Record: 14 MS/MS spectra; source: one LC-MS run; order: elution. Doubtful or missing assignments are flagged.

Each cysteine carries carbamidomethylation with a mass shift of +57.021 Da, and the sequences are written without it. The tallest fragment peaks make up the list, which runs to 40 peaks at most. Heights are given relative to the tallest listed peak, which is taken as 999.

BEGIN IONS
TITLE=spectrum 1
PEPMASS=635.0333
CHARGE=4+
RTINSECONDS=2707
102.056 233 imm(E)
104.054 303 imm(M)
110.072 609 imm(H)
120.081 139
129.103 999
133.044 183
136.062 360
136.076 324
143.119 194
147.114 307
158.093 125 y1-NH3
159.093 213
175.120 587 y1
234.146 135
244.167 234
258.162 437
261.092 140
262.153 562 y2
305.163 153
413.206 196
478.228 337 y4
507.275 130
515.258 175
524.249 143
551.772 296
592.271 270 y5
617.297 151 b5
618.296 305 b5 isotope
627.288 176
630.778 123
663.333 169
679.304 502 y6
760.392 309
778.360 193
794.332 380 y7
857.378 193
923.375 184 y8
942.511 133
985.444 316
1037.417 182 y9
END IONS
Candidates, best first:
1. KMEVEHEEDKLMNEDSNSESR selected as M+1 (90%)
Modifications: none
Bonds covered: 9 of 20
Order not shown by the fragments: K1-E5, H6-M12, S18-E19

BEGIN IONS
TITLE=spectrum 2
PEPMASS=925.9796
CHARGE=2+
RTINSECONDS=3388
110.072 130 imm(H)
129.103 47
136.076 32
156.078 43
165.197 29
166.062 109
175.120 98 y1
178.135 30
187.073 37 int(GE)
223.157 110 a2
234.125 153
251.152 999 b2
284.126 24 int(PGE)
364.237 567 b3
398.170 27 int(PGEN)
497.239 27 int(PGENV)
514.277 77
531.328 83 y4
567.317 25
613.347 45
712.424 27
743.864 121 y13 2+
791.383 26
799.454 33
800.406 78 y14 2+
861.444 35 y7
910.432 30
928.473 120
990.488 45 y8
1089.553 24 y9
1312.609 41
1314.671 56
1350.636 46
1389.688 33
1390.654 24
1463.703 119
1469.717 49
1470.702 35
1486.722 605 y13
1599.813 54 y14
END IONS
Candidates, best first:
1. LHIPGENVQ(deam)TNDLKDR selected as M+1 (50%)

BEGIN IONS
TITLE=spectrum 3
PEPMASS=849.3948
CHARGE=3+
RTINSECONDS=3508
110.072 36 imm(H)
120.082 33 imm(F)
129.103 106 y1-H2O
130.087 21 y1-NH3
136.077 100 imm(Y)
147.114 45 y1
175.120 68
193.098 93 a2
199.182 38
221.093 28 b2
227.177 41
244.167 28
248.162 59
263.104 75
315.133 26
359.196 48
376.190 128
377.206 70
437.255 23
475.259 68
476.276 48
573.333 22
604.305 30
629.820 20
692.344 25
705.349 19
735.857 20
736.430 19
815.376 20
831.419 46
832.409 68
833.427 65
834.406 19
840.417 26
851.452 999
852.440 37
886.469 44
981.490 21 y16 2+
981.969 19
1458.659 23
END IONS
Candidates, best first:
1. GYGGYSPTHN(deam)NDKFNDENFIKK (15%)
2. GYGGYSPTHNN(deam)DKFNDENFIKK (10%)
3. GYGGYSPTHNNDKFNDEN(deam)FIKK (10%)
4. GYGGYSPTHNNDKFN(deam)DENFIKK (10%)
The doubt is over which residue is modified.

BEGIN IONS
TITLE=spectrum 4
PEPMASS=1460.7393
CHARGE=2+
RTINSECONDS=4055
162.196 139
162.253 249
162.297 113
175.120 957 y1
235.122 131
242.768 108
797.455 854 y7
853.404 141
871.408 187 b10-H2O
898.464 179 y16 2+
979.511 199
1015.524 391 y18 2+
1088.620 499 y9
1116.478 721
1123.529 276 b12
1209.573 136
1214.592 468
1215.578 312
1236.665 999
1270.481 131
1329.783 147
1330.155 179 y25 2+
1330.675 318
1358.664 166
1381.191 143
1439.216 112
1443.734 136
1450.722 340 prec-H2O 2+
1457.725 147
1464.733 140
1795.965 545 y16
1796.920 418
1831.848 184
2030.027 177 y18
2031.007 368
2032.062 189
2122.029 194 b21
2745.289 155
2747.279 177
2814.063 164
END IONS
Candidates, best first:
1. SATPGSSTSIPHPHVTSADYKPPVTIDR selected as M+2 (60%)

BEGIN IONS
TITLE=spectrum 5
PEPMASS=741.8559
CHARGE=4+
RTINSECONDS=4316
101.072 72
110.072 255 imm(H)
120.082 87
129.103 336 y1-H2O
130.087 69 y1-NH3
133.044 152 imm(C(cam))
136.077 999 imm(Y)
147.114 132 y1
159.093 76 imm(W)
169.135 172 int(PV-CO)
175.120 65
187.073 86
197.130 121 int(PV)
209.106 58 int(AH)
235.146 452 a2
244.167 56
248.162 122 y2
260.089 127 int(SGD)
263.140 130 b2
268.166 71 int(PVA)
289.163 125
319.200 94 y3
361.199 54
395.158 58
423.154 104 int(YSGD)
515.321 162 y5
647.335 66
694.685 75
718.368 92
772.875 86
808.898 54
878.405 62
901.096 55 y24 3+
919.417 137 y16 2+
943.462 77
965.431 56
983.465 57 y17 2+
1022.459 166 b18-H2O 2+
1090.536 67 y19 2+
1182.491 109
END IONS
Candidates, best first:
1. VYSGDYVTIKPAHCMSHDNSWPVATK selected as M+1 (90%)
Modifications: only the fixed ones
Bonds covered: 8 of 25
Order not shown by the fragments: V1-Y2, S3-V7, T8-I9, P11-W21, P22-V23

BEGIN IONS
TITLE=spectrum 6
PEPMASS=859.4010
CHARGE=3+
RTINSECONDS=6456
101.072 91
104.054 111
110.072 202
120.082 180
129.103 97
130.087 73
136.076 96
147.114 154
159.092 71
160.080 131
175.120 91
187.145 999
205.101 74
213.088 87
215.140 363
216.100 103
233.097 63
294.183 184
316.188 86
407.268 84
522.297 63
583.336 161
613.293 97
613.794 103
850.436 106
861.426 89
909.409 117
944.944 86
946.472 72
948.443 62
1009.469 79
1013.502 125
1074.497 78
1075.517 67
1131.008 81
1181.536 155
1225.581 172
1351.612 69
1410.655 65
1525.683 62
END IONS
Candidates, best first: unassigned

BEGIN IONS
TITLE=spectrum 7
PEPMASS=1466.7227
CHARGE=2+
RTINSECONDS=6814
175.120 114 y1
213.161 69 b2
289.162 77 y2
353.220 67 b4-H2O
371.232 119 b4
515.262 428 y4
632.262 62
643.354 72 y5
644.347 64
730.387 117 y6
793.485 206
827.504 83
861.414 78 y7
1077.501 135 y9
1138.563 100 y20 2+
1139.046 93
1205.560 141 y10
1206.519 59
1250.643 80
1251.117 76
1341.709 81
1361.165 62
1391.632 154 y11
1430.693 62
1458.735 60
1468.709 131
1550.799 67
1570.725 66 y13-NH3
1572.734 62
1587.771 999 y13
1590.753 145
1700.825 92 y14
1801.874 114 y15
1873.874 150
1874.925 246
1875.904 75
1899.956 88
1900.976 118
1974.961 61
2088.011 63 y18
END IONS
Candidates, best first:
1. VITGIGN(deam)GMNTATIPVWQSEMSKPENR selected as M+1 (80%)

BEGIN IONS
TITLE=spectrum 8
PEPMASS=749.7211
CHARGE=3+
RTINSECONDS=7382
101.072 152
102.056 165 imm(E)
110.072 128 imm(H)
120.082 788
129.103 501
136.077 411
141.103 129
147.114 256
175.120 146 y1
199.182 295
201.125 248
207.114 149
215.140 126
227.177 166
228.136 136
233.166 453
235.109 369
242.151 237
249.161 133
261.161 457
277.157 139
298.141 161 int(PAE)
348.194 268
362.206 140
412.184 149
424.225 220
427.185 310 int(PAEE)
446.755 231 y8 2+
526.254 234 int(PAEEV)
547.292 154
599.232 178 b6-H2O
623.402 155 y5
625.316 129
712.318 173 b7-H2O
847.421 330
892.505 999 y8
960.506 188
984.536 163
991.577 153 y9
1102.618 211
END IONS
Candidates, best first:
1. N(deam)GDDLTIPAEEVVPGDIVHVR selected as M+1 (60%)

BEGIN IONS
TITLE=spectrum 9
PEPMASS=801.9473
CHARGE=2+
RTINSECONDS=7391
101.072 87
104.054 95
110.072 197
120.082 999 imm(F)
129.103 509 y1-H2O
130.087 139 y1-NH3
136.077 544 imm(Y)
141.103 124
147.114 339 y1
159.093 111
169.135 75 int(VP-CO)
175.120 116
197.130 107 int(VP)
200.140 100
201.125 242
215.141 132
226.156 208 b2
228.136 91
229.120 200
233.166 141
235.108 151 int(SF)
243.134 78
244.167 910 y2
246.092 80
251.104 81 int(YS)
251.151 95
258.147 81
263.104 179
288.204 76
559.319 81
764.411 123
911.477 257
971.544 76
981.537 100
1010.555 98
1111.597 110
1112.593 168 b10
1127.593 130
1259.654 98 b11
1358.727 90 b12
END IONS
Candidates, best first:
1. KPAGTFIYSFFVPK selected as M+1 (75%)

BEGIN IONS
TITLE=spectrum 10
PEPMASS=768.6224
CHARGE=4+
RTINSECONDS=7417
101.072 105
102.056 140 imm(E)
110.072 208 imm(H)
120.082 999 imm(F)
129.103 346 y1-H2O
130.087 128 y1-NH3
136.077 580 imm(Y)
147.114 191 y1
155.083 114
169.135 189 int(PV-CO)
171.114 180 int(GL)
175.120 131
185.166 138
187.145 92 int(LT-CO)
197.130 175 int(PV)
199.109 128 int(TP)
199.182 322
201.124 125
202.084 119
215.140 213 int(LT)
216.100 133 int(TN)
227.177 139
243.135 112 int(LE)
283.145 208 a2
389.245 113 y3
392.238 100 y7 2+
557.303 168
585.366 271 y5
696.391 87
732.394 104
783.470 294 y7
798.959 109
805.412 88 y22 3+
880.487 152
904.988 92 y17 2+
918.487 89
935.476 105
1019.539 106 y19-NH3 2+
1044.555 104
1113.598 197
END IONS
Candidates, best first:
1. YFTNMDDEVFPVNHGSYGLTPTPVLEK selected as M+1 (55%)

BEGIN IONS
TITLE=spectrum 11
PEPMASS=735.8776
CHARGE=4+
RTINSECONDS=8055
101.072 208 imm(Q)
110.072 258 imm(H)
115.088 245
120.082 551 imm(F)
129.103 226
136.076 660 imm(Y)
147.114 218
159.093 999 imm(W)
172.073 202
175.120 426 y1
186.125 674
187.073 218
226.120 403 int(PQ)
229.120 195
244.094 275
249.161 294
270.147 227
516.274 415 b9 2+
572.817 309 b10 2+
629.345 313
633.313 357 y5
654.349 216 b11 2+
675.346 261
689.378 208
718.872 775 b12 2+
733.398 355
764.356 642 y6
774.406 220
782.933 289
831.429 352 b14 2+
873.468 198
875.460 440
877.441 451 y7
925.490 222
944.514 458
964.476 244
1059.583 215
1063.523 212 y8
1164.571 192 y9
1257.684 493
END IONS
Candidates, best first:
1. NRPTSPHLQIYEPQLTWIMSSFHR selected as M+2 (90%)
Modifications: none
Bonds covered: 11 of 23
Order not shown by the fragments: N1-Q9, P13-Q14, S20-H23

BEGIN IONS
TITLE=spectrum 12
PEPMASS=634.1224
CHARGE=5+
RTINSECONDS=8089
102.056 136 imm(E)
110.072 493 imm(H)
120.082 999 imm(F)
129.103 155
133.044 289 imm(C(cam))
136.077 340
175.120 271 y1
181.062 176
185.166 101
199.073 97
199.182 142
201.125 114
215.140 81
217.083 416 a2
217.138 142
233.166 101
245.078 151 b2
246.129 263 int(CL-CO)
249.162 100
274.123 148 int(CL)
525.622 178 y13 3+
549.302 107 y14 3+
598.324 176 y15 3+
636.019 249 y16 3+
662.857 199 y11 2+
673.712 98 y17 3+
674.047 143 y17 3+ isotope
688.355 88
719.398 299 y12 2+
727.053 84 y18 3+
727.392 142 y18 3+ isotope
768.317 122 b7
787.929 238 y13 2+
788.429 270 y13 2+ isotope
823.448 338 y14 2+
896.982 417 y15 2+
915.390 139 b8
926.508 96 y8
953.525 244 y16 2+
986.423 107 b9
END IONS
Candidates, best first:
1. DEGLHTDFACLLFAHLQNRPSPEIVER selected as M+2 (99%)
Modifications: only the fixed ones
Bonds covered: 13 of 26
Order not shown by the fragments: D1-E2, G3-D7, Q17-R19, P20-E26

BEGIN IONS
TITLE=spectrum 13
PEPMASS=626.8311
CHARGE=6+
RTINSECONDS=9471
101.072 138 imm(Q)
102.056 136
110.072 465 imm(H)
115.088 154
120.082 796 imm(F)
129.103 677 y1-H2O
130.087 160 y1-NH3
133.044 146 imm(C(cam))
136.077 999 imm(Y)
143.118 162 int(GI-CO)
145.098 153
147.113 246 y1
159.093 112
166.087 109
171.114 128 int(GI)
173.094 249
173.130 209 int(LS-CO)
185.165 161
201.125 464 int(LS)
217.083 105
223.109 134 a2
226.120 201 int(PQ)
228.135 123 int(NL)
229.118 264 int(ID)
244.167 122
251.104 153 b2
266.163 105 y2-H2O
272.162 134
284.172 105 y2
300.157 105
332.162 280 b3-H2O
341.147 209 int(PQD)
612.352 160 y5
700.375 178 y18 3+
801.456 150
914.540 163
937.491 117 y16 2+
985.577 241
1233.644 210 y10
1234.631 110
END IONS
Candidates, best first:
1. YSVLSLIDGAHGIGCIPQDLGNLKPDFYVTNLHK selected as M+1 (60%)

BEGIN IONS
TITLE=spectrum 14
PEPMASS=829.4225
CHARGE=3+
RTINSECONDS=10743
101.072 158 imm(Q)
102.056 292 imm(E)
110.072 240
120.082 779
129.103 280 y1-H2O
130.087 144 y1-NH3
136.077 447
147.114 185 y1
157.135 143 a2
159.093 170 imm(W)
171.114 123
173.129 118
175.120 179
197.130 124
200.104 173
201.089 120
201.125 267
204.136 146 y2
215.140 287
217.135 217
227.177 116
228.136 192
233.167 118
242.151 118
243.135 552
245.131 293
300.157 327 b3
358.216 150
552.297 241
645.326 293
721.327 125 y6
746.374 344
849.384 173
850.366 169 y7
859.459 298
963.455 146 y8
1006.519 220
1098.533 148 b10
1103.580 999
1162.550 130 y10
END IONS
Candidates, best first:
1. LADLIEENAELLAQIETWDN(deam)GK (85%)
Modifications: deamidation on N20
Bonds covered: 8 of 21
Order not shown by the fragments: L1-D3, L4-E10, A13-Q14, T17-N20

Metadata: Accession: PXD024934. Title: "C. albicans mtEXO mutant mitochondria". Source organism: Candida albicans. Sample conditions: material: isolated mitochondria; extract: FASP trypsin digest. enzyme=trypsin. MS/MS on LTQ Orbitrap Elite, fragmentation by HCD.